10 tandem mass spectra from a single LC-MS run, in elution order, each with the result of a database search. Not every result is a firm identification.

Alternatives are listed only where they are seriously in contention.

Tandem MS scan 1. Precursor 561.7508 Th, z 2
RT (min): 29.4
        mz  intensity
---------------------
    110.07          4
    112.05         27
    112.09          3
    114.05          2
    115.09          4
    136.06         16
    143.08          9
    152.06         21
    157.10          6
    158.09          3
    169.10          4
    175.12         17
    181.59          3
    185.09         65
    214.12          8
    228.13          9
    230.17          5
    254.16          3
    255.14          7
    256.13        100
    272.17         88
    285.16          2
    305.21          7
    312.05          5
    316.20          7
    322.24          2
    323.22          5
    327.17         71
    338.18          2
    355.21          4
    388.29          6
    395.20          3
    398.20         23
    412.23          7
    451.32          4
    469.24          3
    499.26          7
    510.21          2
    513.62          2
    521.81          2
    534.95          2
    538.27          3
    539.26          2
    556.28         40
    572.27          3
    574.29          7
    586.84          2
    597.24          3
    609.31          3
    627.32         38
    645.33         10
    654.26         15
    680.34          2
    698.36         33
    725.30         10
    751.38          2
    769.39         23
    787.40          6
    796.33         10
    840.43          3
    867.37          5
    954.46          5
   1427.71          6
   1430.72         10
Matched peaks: 175.12 y1+, 272.17 y2+, 510.21 y4+, 597.24 y5+, 654.26 y6+, 725.30 y7+, 796.33 y8+, 867.37 y9+, 114.05 b1+, 185.09 b2+, 256.13 b3+, 327.17 b4+, 398.20 b5+, 469.24 b6+, 158.09 y1-NH3+, 254.16 y2-H2O+, 255.14 y2-NH3+, 355.21 y3-H3PO4+, 412.23 y4-H3PO4+, 499.26 y5-H3PO4+, 556.28 y6-H3PO4+, 627.32 y7-H3PO4+, 698.36 y8-H3PO4+, 769.39 y9-H3PO4+, 840.43 y10-H3PO4+, 157.10 a2+, 228.13 a3+, 115.09 internal AA-CO, 143.08 internal AA, 214.12 internal AAA, 285.16 internal AAAA, 112.09 imm. R-NH3
Match: [+42.0106]-AAAAAAGSGT[+79.9663]PR
Estimated confidence: secure, 99%
Molecular formula: C42H72N15O19P
Share of listed intensity explained: 77%
Bonds covered: 10 of 11
Residues the ladder does not order: G9-T10

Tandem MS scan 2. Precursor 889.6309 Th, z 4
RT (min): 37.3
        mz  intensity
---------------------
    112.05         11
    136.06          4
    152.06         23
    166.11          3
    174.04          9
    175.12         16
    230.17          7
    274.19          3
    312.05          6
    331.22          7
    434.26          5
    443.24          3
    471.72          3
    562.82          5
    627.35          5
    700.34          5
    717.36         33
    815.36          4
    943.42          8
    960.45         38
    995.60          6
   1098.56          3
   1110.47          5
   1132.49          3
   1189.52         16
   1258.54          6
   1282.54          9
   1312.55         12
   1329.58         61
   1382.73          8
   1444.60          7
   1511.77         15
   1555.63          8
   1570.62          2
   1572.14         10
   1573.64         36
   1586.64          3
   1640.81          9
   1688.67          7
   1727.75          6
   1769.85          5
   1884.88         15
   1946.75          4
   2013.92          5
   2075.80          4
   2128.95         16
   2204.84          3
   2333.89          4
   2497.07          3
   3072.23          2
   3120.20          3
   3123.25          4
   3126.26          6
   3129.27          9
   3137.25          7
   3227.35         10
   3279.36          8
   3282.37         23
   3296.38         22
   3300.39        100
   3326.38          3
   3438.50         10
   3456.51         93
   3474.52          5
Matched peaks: 175.12 y1+, 331.22 y2+, 166.11 y2++, 717.36 y5+, 960.45 y7+, 1132.49 y9+, 1189.52 y10+, 434.26 b1+, 995.60 b3+, 562.82 b4++, 627.35 b5++, 1382.73 b6+, 1511.77 b7+, 1640.81 b8+, 1769.85 b9+, 1884.88 b10+, 2013.92 b11+, 2128.95 b12+, 443.24 y3-NH3+, 700.34 y5-NH3+, 815.36 y6-NH3+, 943.42 y7-NH3+, 471.72 y7-H2O++, 1258.54 y11-H3PO4+, 1329.58 y12-H3PO4+, 1444.60 y13-H3PO4+, 1573.64 y14-H3PO4+, 1688.67 y15-H3PO4+, 1946.75 y17-H3PO4+, 2075.80 y18-H3PO4+, 2204.84 y19-H3PO4+, 2333.89 y20-H3PO4+
Match: [+304.2071]-EK[+304.2071]EEEEEEEDEDAS[+79.9663]GGDQDQEERR
Estimated confidence: secure, 99%
Molecular formula: C125[13C]14H218N35[15N]4O67P
Share of listed intensity explained: 46%
Bonds covered: 17 of 23
Residues the ladder does not order: K2-E3, A13-S14, G16-D17, Q18-D19, Q20-E22

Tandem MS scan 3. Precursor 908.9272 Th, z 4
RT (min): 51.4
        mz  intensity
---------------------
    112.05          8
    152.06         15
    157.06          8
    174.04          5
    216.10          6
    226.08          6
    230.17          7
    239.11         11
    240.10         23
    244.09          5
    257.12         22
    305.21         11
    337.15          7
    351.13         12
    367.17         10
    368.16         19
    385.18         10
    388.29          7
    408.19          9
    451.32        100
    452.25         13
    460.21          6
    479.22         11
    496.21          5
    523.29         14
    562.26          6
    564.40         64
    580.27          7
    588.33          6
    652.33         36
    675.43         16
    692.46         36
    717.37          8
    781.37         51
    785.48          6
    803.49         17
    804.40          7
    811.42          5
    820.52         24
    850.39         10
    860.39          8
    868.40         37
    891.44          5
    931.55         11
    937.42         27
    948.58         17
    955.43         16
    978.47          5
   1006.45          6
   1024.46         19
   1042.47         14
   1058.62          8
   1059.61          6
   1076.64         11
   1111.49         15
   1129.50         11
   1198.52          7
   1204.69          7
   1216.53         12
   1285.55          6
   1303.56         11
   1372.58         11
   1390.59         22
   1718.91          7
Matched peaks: 451.32 y1+, 564.40 y2+, 692.46 y3+, 820.52 y4+, 948.58 y5+, 1076.64 y6+, 1204.69 y7+, 452.25 b1+, 523.29 b2+, 652.33 b3+, 781.37 b4+, 868.40 b5+, 955.43 b6+, 1042.47 b7+, 1129.50 b8+, 1216.53 b9+, 1303.56 b10+, 1390.59 b11+, 675.43 y3-NH3+, 803.49 y4-NH3+, 931.55 y5-NH3+, 1059.61 y6-NH3+, 588.33 b3-CH4SO+, 717.37 b4-CH4SO+, 804.40 b5-CH4SO+, 850.39 b5-H2O+, 891.44 b6-CH4SO+, 937.42 b6-H2O+, 978.47 b7-CH4SO+, 1024.46 b7-H2O+, 1111.49 b8-H2O+, 1198.52 b9-H2O+, 1285.55 b10-H2O+, 1372.58 b11-H2O+, 216.10 internal SQ, 257.12 internal QQ, 385.18 internal QQQ, 305.21 tag ion
Match: [+304.2071]-M[+15.9949]AEESSSSSSSSS[+79.9663]PTAATSQQQQQQQLK[+304.2071]
Estimated confidence: uncertain, 60%
Other possibilities: [+304.2071]-M[+15.9949]AEESSSSSSSSSPTAATS[+79.9663]QQQQQQQLK[+304.2071], outside chance, 10%; [+304.2071]-M[+15.9949]AEESSSSSSSS[+79.9663]SPTAATSQQQQQQQLK[+304.2071], outside chance, 5%; [+304.2071]-M[+15.9949]AEESSSSSSSSSPT[+79.9663]AATSQQQQQQQLK[+304.2071], outside chance, 5%

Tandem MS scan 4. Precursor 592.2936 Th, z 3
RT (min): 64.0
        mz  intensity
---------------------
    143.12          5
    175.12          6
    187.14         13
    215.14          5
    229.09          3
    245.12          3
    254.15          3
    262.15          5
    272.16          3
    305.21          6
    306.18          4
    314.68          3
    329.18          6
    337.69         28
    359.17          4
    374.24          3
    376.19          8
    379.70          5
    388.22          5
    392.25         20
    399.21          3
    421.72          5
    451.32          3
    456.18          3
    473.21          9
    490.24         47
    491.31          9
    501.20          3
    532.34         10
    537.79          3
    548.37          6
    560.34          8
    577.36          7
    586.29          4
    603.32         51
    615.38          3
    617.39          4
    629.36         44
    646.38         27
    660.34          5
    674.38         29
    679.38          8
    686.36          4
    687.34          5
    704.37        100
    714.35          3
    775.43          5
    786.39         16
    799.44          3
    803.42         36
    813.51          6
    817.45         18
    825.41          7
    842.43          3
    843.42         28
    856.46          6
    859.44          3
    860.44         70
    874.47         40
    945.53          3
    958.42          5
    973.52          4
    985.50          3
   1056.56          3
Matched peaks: 175.12 y1+, 262.15 y2+, 376.19 y3+, 490.24 y4+, 603.32 y5+, 704.37 y6+, 817.45 y7+, 874.47 y8+, 392.25 b1+, 491.31 b2+, 958.42 b6+, 245.12 y2-NH3+, 359.17 y3-NH3+, 473.21 y4-NH3+, 686.36 y6-H2O+, 687.34 y6-NH3+, 799.44 y7-H2O+, 856.46 y8-H2O+, 985.50 y9-H2O+, 560.34 b3-H3PO4+, 674.38 b4-H3PO4+, 803.42 b5-H3PO4+, 860.44 b6-H3PO4+, 973.52 b7-H3PO4+, 586.29 prec-H2O+++, 187.14 internal LT-CO, 215.14 internal LT, 229.09 internal NN, 254.15 internal GLT-H2O, 272.16 internal GLT, 329.18 internal TLN, 305.21 tag ion
Match: [+304.2071]-SVS[+79.9663]NEGLTLNNSR
Estimated confidence: secure, 99%
Molecular formula: C63[13C]7H121N20[15N]2O29P
Share of listed intensity explained: 67%
Bonds covered: 10 of 12
Residues the ladder does not order: S3-E5

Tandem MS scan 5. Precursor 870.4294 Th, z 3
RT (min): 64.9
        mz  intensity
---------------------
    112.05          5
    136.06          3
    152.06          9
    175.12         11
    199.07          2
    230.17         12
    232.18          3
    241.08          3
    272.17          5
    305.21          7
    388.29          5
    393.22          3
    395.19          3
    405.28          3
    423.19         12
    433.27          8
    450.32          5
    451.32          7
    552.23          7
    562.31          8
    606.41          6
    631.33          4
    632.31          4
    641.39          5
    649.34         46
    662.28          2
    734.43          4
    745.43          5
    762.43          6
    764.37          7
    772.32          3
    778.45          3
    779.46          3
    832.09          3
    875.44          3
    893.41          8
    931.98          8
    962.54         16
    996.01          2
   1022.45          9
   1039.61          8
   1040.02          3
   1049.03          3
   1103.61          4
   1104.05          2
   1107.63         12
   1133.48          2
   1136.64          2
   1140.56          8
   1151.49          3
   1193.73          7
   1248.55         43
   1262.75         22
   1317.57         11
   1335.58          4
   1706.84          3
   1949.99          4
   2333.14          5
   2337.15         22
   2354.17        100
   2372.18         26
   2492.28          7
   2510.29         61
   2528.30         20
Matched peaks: 175.12 y1+, 393.22 y3+, 764.37 y6+, 893.41 y7+, 1022.45 y8+, 1151.49 y9+, 1248.55 y10+, 433.27 b1+, 562.31 b2+, 649.34 b3+, 762.43 b4+, 1133.48 y9-H2O+, 1317.57 y11-H3PO4+, 875.44 y12-H3PO4++, 1949.99 y14-H3PO4+, 1040.02 y15-H3PO4++, 631.33 b3-H2O+, 632.31 b3-NH3+, 745.43 b8-H3PO4++, 931.98 b11-H3PO4++, 996.01 b12-H3PO4++, 405.28 a1+, 734.43 a4+, 305.21 tag ion
Match: [+304.2071]-QESLK[+304.2071]S[+79.9663]PEEEDQQAFR
Estimated confidence: probable, 95%
Molecular formula: C96[13C]14H176N25[15N]4O41P
Share of listed intensity explained: 32%
Bonds covered: 11 of 15
Residues the ladder does not order: K5-S6, D11-Q13, A14-F15

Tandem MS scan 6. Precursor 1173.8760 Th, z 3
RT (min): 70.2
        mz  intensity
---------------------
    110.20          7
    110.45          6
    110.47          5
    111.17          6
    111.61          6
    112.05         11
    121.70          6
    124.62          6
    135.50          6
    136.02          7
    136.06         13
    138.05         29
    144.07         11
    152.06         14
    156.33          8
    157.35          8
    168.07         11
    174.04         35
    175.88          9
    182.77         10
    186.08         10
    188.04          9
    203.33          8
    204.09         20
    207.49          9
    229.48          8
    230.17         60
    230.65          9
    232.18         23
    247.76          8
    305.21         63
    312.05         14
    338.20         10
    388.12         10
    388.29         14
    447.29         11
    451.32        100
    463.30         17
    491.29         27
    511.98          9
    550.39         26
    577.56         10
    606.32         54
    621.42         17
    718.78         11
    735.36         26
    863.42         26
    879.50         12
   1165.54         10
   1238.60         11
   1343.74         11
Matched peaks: 451.32 y1+, 550.39 y2+, 621.42 y3+, 879.50 y5+, 491.29 b1+, 606.32 b2+, 735.36 b3+, 863.42 b4+, 1165.54 b7+, 463.30 a1+, 305.21 tag ion
Match: [+304.2071]-WDEQTSNTK[+304.2071]GDDDEES[+79.9663]DEEAVK[+304.2071]
Estimated confidence: uncertain, 45%
Other possibilities: [+304.2071]-WDEQTSNT[+79.9663]K[+304.2071]GDDDEESDEEAVK[+304.2071], outside chance, 15%; [+304.2071]-WDEQT[+79.9663]SNTK[+304.2071]GDDDEESDEEAVK[+304.2071], outside chance, 15%; [+304.2071]-WDEQTS[+79.9663]NTK[+304.2071]GDDDEESDEEAVK[+304.2071], outside chance, 10%

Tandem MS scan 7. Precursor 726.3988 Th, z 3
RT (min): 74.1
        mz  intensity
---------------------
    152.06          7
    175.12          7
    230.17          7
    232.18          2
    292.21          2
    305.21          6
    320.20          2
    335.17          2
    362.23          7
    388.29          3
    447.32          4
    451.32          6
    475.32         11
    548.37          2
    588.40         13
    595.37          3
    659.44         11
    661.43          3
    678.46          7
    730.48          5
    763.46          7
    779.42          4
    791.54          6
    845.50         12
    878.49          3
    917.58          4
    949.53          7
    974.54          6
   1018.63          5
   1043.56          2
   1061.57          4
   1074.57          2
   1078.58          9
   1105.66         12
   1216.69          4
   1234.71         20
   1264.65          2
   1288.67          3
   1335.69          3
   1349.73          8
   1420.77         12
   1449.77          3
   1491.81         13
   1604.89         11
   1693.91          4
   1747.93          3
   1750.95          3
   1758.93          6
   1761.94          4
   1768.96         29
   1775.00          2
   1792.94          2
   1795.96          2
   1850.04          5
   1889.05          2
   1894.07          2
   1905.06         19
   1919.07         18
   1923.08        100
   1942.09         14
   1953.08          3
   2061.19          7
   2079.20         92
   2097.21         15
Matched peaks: 175.12 y1+, 678.46 y3+, 791.54 y4+, 362.23 b1+, 475.32 b2+, 588.40 b3+, 659.44 b4+, 730.48 b5+, 845.50 b6+, 974.54 b7+, 1061.57 b8+, 661.43 y3-NH3+, 917.58 y6-H3PO4+, 1018.63 y7-H3PO4+, 1105.66 y8-H3PO4+, 1234.71 y9-H3PO4+, 1349.73 y10-H3PO4+, 1420.77 y11-H3PO4+, 1491.81 y12-H3PO4+, 1604.89 y13-H3PO4+, 1043.56 b8-H2O+, 1288.67 b11-H3PO4+, 447.32 a2+, 305.21 tag ion
Match: [+304.2071]-GILAADESTGS[+79.9663]IAK[+304.2071]R
Estimated confidence: probable, 85%
Other possibilities: [+304.2071]-GILAADEST[+79.9663]GSIAK[+304.2071]R, outside chance, 10%
Molecular formula: C78[13C]14H160N21[15N]4O32P
Share of listed intensity explained: 32%
Bonds covered: 11 of 14
Residues the ladder does not order: T9-S11, A13-K14

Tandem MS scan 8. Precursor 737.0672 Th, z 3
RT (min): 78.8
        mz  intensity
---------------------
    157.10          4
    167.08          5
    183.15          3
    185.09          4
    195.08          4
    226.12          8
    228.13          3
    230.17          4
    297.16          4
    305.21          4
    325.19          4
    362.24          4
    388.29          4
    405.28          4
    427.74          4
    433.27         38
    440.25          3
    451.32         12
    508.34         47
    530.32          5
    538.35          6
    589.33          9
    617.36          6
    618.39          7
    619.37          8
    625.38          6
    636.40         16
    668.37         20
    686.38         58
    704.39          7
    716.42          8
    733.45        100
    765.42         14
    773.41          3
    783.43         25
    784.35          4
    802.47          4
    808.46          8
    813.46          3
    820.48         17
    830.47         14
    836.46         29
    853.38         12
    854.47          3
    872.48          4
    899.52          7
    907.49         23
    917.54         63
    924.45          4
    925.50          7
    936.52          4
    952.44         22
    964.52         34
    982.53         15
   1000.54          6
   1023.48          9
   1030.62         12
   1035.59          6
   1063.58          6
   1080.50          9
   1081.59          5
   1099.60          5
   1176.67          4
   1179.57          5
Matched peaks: 451.32 y1+, 508.34 y2+, 636.40 y3+, 733.45 y4+, 820.48 y5+, 917.54 y6+, 1030.62 y7+, 362.24 b1+, 433.27 b2+, 530.32 b3+, 617.36 b4+, 784.35 b5+, 952.44 b7+, 1023.48 b8+, 1080.50 b9+, 1179.57 b10+, 618.39 y3-H2O+, 619.37 y3-NH3+, 716.42 y4-NH3+, 802.47 y5-H2O+, 899.52 y6-H2O+, 686.38 b5-H3PO4+, 783.43 b6-H3PO4+, 854.47 b7-H3PO4+, 925.50 b8-H3PO4+, 982.53 b9-H3PO4+, 1081.59 b10-H3PO4+, 405.28 a2+, 924.45 a7+, 157.10 internal GV, 167.08 internal PS-H2O, 185.09 internal PS, 226.12 internal PQ, 228.13 internal AGV, 297.16 internal PAAG, 305.21 tag ion
Match: [+304.2071]-GAPSS[+79.9663]PAAGVLPSPQGK[+304.2071]
Estimated confidence: secure, 98%
Molecular formula: C82[13C]14H160N21[15N]4O31P
Share of listed intensity explained: 69%
Bonds covered: 15 of 16
Residues the ladder does not order: P6-A7

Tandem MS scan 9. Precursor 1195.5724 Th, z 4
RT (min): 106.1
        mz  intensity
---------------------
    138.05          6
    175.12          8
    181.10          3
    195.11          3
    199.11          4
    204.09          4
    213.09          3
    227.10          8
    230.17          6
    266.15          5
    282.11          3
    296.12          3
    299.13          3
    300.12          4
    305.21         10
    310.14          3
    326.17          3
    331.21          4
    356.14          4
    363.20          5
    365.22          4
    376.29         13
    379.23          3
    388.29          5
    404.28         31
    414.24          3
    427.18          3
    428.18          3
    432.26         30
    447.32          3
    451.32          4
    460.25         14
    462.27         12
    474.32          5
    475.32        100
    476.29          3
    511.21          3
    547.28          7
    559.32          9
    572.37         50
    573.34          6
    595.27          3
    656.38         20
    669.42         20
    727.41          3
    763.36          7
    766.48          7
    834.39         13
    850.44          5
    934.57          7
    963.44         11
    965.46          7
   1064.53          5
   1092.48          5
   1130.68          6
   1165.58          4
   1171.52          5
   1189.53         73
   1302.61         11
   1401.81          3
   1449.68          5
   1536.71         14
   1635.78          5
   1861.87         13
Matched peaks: 175.12 y1+, 331.21 y3+, 432.26 y4+, 547.28 y5+, 763.36 y7+, 834.39 y8+, 963.44 y9+, 1092.48 y10+, 1189.53 y11+, 595.27 y11++, 1302.61 y12+, 1449.68 y13+, 1536.71 y14+, 1635.78 y15+, 1861.87 y17+, 404.28 b1+, 475.32 b2+, 572.37 b3+, 669.42 b4+, 766.48 b5+, 934.57 b7+, 414.24 y4-H2O+, 1171.52 y11-H2O+, 1130.68 b9-H3PO4+, 376.29 a1+, 447.32 a2+, 195.11 internal PP, 199.11 internal PE-CO, 213.09 internal PD, 227.10 internal PE, 266.15 internal APP, 282.11 internal PDS-H2O, 300.12 internal PDS, 326.17 internal PEV, 356.14 internal PEE, 363.20 internal APPP, 379.23 internal PPAL, 427.18 internal PEEA, 428.18 internal PDSQ, 460.25 internal PPPPA, 476.29 internal PPPAL, 573.34 internal PPPPAL, 305.21 tag ion
Match: [+304.2071]-VAPPPPALT[+79.9663]PDSQTVDSSC[+57.0215]K[+304.2071]T[+79.9663]PEVSFLPEEASEDTGVR
Estimated confidence: outside chance, 30%
Other possibilities: [+304.2071]-VAPPPPALT[+79.9663]PDS[+79.9663]QTVDSSC[+57.0215]K[+304.2071]TPEVSFLPEEASEDTGVR, outside chance, 10%; [+304.2071]-VAPPPPALT[+79.9663]PDSQTVDS[+79.9663]SC[+57.0215]K[+304.2071]TPEVSFLPEEASEDTGVR, outside chance, 10%; [+304.2071]-VAPPPPALT[+79.9663]PDSQTVDSS[+79.9663]C[+57.0215]K[+304.2071]TPEVSFLPEEASEDTGVR, outside chance, 10%

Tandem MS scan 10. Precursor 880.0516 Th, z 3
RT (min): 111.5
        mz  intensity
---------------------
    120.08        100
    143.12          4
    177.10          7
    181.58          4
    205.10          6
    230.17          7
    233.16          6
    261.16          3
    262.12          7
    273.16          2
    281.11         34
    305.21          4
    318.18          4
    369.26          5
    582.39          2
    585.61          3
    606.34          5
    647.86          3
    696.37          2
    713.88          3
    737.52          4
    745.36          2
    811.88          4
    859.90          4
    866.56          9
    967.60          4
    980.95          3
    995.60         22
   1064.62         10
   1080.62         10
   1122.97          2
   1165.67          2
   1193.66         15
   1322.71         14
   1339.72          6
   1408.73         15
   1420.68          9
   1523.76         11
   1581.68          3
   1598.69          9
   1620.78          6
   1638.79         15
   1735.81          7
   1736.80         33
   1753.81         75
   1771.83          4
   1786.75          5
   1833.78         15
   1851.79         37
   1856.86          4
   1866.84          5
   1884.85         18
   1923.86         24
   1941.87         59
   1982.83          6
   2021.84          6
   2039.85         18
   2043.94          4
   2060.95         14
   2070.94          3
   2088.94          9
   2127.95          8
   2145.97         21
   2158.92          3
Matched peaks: 281.11 y2+, 737.52 b1+, 369.26 b1++, 866.56 b2+, 995.60 b3+, 1420.68 b6+, 811.88 b8++, 1122.97 b14++, 1064.62 b4-H3PO4+, 1193.66 b5-H3PO4+, 1322.71 b6-H3PO4+, 745.36 b7-H2O++, 967.60 a3+, 262.12 internal GFG, 318.18 internal FGL, 120.08 imm. F, 305.21 tag ion
Match: [+304.2071]-K[+304.2071]EES[+79.9663]EESDDDMGFGLFD
Estimated confidence: probable, 95%
Molecular formula: C97[13C]14H167N20[15N]4O45PS
Share of listed intensity explained: 32%
Bonds covered: 7 of 16
Residues the ladder does not order: S4-E6, S7-D8, D9-G14, F16-D17

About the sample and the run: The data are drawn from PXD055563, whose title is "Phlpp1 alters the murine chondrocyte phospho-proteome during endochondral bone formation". The sample comes from Mus musculus. Sample conditions: material: chondrocytes; extract: phosphopeptide enriched (Fe-NTA); fraction: 01. Cleaved with trypsin. The instrument was Orbitrap Fusion Lumos.